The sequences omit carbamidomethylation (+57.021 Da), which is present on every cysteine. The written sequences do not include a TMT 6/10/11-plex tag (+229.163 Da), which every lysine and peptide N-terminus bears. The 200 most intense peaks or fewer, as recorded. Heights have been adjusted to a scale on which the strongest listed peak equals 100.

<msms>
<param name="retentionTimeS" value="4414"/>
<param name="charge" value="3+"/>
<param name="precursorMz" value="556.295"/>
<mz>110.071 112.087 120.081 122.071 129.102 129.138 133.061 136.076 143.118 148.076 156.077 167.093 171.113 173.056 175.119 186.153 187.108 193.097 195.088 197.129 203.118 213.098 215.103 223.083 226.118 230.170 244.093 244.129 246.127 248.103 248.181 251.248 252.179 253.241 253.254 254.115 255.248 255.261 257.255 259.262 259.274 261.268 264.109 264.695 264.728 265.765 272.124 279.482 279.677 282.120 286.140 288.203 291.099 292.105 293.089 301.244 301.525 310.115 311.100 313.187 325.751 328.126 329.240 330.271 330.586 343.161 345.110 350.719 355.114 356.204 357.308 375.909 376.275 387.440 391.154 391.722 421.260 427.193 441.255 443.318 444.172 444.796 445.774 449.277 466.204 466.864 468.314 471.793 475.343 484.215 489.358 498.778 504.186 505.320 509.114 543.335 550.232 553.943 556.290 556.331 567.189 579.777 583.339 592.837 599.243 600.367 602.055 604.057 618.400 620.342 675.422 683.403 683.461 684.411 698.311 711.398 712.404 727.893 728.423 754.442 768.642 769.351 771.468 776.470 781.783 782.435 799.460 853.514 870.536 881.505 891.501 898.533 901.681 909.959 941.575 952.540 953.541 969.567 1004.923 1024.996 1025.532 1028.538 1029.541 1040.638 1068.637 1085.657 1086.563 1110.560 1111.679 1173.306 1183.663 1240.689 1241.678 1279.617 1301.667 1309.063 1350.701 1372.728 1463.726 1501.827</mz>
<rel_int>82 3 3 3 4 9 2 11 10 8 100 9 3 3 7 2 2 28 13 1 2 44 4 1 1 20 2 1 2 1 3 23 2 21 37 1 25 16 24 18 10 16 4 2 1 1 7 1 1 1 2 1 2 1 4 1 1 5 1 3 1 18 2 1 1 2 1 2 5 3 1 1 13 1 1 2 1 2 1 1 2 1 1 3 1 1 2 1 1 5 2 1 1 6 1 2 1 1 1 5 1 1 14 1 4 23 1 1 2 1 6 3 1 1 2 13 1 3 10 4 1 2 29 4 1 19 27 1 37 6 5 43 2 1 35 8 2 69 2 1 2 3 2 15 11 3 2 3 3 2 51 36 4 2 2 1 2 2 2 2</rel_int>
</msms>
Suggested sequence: VRDQAVAVN(deam)GVN(deam)GH
Probability correct: 0.99
Modifications: deamidation on N9 and deamidation on N12; Elemental formula: C67[13C]4H116N21[15N]O24; Theoretical neutral mass: 1665.8637 Da; Cleavages seen: 12 of 13; From protein: Phosphoribosylaminoimidazole carboxylase / phosphoribosylaminoimidazole-succinocarboxamide synthase (MGAL_10B064041, A0A8B6DDU4); Location: 421-434; Observed mass: 1665.863 Da
Ion assignments: 110.071 imm(H), 112.087 imm(R-NH3), 129.138 reporter, 143.118 int(AV-CO), 156.077 y1, 171.113 int(AV), 173.056 int(N(deam)G), 187.108 int(VN(deam)-CO), 195.088 y2-H2O, 213.098 y2, 215.103 int(VN(deam)), 230.170 tag ion, 244.093 int(DQ), 272.124 int(VN(deam)G), 286.140 int(AVN(deam)), 301.244 a1, 310.115 y3-H2O, 311.100 y3-NH3, 328.126 y3, 329.240 b1, 343.161 int(AVN(deam)G), 356.204 b4-NH3++, 391.722 b5-NH3++, 427.193 y4, 441.255 b6-NH3++, 468.314 b2-NH3, 484.215 y5, 583.339 b3-NH3, 599.243 y6, 600.367 b3, 698.311 y7, 711.398 b4-NH3, 712.404 b4-NH3 M+1, 727.893 b12++, 728.423 b4, 769.351 y8, 771.468 a5, 782.435 b5-NH3, 799.460 b5, 870.536 a6, 881.505 b6-NH3, 898.533 b6, 941.575 a7, 952.540 b7-NH3, 953.541 b7-NH3 M+1, 969.567 b7, 1040.638 a8, 1068.637 b8, 1183.663 b9, 1240.689 b10

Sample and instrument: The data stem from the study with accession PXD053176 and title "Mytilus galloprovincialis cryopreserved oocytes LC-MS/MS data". The sample is from Mytilus galloprovincialis. The sample: material: oocytes; multiplexed conditions: seawater control, DMSO 1.5 M, ethylene glycol 1.5 M, each cryoprotectant with flash freezing or monitored slow freezing; fraction: 1. The digesting enzyme was trypsin. MS/MS acquired on LTQ Orbitrap Elite.